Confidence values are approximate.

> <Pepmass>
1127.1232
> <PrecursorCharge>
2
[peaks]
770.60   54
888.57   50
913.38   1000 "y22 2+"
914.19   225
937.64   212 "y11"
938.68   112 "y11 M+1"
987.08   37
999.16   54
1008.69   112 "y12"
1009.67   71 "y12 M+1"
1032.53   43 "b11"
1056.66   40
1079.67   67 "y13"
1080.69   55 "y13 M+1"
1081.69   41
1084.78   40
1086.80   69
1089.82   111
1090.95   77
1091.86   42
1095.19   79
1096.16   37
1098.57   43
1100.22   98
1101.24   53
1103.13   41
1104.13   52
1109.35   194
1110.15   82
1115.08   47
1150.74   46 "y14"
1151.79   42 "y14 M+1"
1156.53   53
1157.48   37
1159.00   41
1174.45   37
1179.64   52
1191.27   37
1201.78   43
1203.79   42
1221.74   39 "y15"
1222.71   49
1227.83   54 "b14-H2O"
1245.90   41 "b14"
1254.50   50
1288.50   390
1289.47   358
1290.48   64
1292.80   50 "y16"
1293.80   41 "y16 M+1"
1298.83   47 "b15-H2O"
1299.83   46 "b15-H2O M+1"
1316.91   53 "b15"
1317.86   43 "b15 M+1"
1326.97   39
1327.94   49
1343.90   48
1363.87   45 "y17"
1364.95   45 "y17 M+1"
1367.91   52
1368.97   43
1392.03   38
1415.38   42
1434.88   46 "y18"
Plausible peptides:
  DLSLPPPVAAAAAAAPAAAAAPAAAR, probability 90%
Monoisotopic mass: 2252.2277 Da | Precursor mass error: +1.8 ppm | Share of listed intensity explained: 42% | Species: Chlamydomonas reinhardtii

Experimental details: The biological material was derived from Chlamydomonas reinhardtii. Conditions of this sample: run type: fraction series; strain: UTEX 2337 (cell wall-less); material: whole cells; extract: nuclear extract (CelLytic PN kit); method: size exclusion fractionation (BioSep-SEC-s4000), Orbitrap Fusion; fraction: 27. Proteolytic enzyme: trypsin. MS2 resolution: low (0.5 m/z tolerance).